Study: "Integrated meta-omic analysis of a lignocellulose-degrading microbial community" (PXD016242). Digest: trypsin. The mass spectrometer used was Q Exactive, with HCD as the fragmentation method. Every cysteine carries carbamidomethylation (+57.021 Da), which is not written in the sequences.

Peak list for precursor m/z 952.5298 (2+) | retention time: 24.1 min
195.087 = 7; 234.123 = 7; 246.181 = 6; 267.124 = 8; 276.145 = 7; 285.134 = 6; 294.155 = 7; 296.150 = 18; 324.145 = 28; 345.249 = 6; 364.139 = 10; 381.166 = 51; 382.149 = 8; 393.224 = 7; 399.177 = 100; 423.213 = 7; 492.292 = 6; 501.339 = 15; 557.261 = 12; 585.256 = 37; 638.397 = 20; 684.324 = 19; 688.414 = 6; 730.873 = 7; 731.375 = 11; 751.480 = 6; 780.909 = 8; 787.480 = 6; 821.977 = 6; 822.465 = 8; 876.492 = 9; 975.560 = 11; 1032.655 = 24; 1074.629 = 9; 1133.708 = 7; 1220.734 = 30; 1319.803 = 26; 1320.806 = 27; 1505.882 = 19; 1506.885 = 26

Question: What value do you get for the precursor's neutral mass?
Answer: Using (m/z − 1.00728) × 2, the mass is 1903.045 Da.

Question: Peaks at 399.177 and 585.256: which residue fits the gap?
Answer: The interval measures 186.079 and matches tryptophan (W), residue mass 186.079.

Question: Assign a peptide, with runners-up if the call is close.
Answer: NFHWVSTPLALHGVVVK
Certainty: 99%
Competing matches: none

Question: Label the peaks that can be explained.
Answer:
399.177,b3
381.166,b3-H2O
585.256,b4
1220.734,y12
324.145,internal HW
1320.806,y13 isotope
1506.885,y14 isotope
1319.803,y13
1032.655,y10
638.397,y6
684.324,b5
1505.882,y14
296.150,internal HW-CO
501.339,y5
557.261,a4
731.375,b13 2+ isotope
382.149,b3-NH3
393.224,internal HGVV
294.155,internal HGV
423.213,internal HWV
1133.708,y11
234.123,a2
195.087,internal HG
730.873,b13 2+
821.977,y15 2+
345.249,y3
751.480,y7
285.134,internal FH
246.181,y2

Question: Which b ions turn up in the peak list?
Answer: b3, b4, b5 and b13.